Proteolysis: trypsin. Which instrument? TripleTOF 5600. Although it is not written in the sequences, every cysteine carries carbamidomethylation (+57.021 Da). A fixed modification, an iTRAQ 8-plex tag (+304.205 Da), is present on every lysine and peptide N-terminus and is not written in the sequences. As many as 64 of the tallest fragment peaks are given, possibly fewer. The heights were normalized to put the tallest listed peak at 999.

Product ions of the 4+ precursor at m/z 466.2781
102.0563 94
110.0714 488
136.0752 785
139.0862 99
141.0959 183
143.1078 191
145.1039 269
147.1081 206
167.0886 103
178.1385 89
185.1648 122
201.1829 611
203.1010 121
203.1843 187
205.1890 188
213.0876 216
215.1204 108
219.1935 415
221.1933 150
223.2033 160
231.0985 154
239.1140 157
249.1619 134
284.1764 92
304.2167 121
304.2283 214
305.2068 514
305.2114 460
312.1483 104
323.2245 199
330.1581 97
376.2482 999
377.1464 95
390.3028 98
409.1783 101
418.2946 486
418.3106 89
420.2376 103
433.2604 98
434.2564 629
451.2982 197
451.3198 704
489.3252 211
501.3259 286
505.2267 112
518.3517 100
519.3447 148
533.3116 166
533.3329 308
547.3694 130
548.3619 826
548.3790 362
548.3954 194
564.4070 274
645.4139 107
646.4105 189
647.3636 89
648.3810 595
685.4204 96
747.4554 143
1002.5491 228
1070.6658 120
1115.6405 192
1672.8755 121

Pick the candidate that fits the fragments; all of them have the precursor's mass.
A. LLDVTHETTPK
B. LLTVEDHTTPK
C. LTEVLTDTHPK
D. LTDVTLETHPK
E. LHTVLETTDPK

C, namely LTEVLTDTHPK. A count of matched b and y ions gives 4 for A, 4 for B, 9 for C, 5 for D and 4 for E.

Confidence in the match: 0.99
Labelled peaks:
- imm(E), 102.0563
- imm(H), 110.0714
- intact tag, 305.2114
- a_1, 390.3028
- b_1, 418.2946
- y_1, 451.3198
- b_2-H2O, 501.3259
- b_2, 519.3447
- y_2, 548.3790
- b_3, 648.3810
- y_3, 685.4204
- b_4, 747.4554
- y_6, 1002.5491
- y_7, 1115.6405